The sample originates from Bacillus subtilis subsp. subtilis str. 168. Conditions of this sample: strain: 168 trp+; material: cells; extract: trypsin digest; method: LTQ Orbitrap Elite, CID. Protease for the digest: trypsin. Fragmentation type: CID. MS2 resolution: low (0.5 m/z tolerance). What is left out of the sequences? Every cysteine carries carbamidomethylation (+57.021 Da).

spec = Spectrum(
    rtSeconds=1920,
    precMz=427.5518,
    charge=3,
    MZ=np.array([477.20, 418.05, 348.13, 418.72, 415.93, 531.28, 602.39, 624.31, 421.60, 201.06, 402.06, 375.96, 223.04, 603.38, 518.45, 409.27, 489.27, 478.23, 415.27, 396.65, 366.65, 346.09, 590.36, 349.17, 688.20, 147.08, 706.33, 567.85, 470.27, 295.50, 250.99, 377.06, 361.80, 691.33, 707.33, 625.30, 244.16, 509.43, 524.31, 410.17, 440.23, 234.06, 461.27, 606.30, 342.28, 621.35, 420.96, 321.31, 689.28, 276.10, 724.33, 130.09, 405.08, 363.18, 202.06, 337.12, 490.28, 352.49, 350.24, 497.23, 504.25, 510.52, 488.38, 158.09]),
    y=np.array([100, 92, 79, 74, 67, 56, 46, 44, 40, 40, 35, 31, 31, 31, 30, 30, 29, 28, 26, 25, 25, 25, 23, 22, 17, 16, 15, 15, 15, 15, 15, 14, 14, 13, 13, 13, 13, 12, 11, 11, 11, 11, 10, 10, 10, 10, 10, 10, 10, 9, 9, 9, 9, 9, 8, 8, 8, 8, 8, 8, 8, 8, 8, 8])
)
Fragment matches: 402.06 is y3+, 531.28 is y4+, 691.33 is y5+, 346.09 is y5++, 396.65 is y6++, 470.27 is y7++, 342.28 is b3+, 489.27 is b4+, 590.36 is b5+, 375.96 is b6++, 440.23 is b7++, 497.23 is b8++, 158.09 is y1-NH3+, 488.38 is b8-H2O++, 421.60 is precursor-H2O+++, 490.28 is b4+ 13C
Peptide matches: {"KNVFTCENIR": "99%"}
PTMs: only the fixed ones; Theoretical neutral mass: 1279.6343 Da; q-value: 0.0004; From protein: Isochorismatase (dhbB, P45743); Protein positions: 227-236; Taxon: Bacillus subtilis; Measured neutral mass: 1279.634 Da; Order taken from the database: K1-V3, I9-R10